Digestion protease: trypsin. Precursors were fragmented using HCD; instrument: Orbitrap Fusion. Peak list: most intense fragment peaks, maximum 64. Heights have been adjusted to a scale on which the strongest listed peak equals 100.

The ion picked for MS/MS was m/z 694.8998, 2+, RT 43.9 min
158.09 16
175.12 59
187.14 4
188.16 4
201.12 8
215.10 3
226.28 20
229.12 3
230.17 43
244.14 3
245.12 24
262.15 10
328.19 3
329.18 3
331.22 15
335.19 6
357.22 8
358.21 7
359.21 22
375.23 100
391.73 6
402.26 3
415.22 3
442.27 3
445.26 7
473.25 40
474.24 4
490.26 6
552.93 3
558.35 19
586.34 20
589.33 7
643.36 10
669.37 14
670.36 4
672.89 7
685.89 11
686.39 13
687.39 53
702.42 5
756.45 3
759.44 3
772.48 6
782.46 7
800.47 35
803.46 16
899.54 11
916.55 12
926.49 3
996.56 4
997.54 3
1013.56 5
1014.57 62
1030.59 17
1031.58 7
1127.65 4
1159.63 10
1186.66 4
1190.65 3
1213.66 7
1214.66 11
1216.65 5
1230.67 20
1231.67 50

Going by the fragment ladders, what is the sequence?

For precursor m/z 694.8998 and charge 2+: neutral mass 1387.785 Da.

With water plus a proton (19.018) as the starting point, the y ladder from the C-terminus reads:
y1 175.12: +156.10 = R
y2 262.15: +87.03 = S
y3 375.23: +113.08 = L/I
y4 490.26: +115.03 = D
y5 589.33: +99.07 = V
y6 702.42: +113.09 = L/I
y7 803.46: +101.04 = T
y8 916.55: +113.09 = L/I
y9 1030.59: +114.04 = N
Last y -> MH+ (whole peptide): 358.20 = E with the terminal +229.16

b ions in order from the N-terminus, measured from a proton (1.007):
b1 359.21: +358.20 = E with the terminal +229.16
b2 473.25: +114.04 = N
b3 586.34: +113.09 = L/I
b4 687.39: +101.05 = T
b5 800.47: +113.08 = L/I
b6 899.54: +99.07 = V
b7 1014.57: +115.03 = D
b8 1127.65: +113.08 = L/I
(MH+ - H2O) less the final b ion: 243.13 = a gap (could be R + S, in either order)

The matched peptide reads [+229.1629]-ENITIVDISR and has a calculated mass of 1387.787 Da. The steps do not tell L from I, so the letters chosen there are not shown by the ladders.

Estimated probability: 99%
Peak identities: 158.09 -> y1-NH3, 175.12 -> y1, 201.12 -> int IS, 215.10 -> int VD, 229.12 -> int DI, 230.17 -> tag ion, 244.14 -> y2-H2O, 245.12 -> y2-NH3, 262.15 -> y2, 328.19 -> int IVD, 329.18 -> int NIT, 331.22 -> a1, 357.22 -> y3-H2O, 358.21 -> y3-NH3, 359.21 -> b1, 375.23 -> y3, 415.22 -> int VDIS, 442.27 -> int NITI, 445.26 -> a2, 473.25 -> b2, 490.26 -> y4, 558.35 -> a3, 586.34 -> b3, 589.33 -> y5, 669.37 -> b4-H2O, 670.36 -> b4-NH3, 685.89 -> parent-H2O(2+), 686.39 -> parent-NH3(2+), 687.39 -> b4, 702.42 -> y6, 772.48 -> a5, 782.46 -> b5-H2O, 800.47 -> b5, 803.46 -> y7, 899.54 -> b6, 916.55 -> y8, 996.56 -> b7-H2O, 997.54 -> b7-NH3, 1013.56 -> y9-NH3, 1014.57 -> b7, 1030.59 -> y9, 1127.65 -> b8